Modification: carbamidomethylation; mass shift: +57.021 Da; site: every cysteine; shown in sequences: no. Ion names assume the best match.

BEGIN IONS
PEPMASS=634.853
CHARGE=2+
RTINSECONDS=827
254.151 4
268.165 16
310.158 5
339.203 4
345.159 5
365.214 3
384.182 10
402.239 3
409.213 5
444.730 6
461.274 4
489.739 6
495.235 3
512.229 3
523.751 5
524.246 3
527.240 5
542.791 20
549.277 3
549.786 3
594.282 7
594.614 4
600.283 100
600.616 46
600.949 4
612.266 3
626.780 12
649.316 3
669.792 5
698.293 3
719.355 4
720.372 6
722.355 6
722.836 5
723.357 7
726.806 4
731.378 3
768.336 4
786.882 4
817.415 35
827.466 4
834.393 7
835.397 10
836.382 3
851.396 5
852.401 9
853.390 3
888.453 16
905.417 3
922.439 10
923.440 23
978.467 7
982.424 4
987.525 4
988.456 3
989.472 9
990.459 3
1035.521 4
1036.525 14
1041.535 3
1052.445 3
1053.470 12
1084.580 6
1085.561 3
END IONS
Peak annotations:
- 817.415: y9
- 542.791: y12²⁺
- 888.453: y10
- 444.730: y10²⁺
- 1084.580: y12
- 720.372: y8
- 409.213: y9²⁺
- 987.525: y11
Candidates, best first: {"AIPVAPASGATASR": 0.90}
Modifications: none | Formula: C54H93N17O18 | Calculated mass: 1267.6884 Da | Explained intensity: 18% | Cleavages seen: 5 of 13 | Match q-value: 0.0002 | Source protein: Serine/threonine protein kinase (MXAN_6570, Q1CY31) | Position in protein: 787-800 | Species: Myxococcus xanthus | Measured neutral mass: 1267.691 Da | Residues the ladder does not order: A1-I2, A7-R14

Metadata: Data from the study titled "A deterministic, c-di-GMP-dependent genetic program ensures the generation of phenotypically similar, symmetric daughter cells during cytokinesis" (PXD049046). Organism(s): Myxococcus xanthus. The study asks how the diguanylate cyclase DmxA is recruited to the cell division site in Myxococcus xanthus and how its cytokinesis-timed c-di-GMP burst yields phenotypically similar daughter cells. Proximity labelling with miniTurbo-tagged baits (DmxA, FtsK) versus an sfGFP-miniTurbo control was used in cephalexin-treated cells to find divisome partners. Recorded for this sample: material: cells; treatment: biotin 100 µM and cephalexin 35 µg/ml; time: 4 h; medium: 1% CTT liquid medium; extract: streptavidin enrichment of biotinylated proteins, on-bead tryptic digest. Cleavage enzyme: trypsin. How were the spectra acquired? On Orbitrap Exploris 480, using HCD.